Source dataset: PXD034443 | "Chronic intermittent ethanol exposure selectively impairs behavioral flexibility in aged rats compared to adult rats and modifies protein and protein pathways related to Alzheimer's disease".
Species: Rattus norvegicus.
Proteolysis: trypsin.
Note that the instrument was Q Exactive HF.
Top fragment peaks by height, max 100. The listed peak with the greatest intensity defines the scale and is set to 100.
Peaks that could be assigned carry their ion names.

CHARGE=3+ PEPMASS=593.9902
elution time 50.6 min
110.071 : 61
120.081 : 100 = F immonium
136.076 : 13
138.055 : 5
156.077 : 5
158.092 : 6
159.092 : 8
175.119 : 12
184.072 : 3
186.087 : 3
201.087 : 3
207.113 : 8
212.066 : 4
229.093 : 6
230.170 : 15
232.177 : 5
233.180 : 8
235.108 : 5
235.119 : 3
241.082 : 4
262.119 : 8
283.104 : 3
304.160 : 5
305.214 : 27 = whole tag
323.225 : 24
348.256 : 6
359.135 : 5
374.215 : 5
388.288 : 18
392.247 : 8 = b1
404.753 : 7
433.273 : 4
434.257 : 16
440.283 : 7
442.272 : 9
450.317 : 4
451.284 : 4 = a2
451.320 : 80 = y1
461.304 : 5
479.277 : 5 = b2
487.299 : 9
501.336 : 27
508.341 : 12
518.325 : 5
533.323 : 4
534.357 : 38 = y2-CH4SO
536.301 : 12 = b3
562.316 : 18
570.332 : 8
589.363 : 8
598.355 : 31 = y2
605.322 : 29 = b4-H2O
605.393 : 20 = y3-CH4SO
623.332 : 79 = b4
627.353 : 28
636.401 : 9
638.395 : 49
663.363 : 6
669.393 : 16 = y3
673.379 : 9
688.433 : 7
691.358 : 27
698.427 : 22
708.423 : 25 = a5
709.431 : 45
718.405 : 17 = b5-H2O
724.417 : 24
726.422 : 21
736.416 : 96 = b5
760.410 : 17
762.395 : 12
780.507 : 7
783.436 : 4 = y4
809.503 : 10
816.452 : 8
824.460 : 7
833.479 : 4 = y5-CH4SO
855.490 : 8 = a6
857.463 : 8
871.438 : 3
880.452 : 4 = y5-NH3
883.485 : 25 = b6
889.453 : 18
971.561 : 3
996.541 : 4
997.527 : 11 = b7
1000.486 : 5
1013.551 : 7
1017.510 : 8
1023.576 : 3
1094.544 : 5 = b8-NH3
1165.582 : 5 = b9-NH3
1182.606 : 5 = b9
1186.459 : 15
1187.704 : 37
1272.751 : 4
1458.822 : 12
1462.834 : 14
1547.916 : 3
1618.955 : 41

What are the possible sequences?
(tmtpro)-SSGSLFNNAM(ox)K(tmtpro) (99%)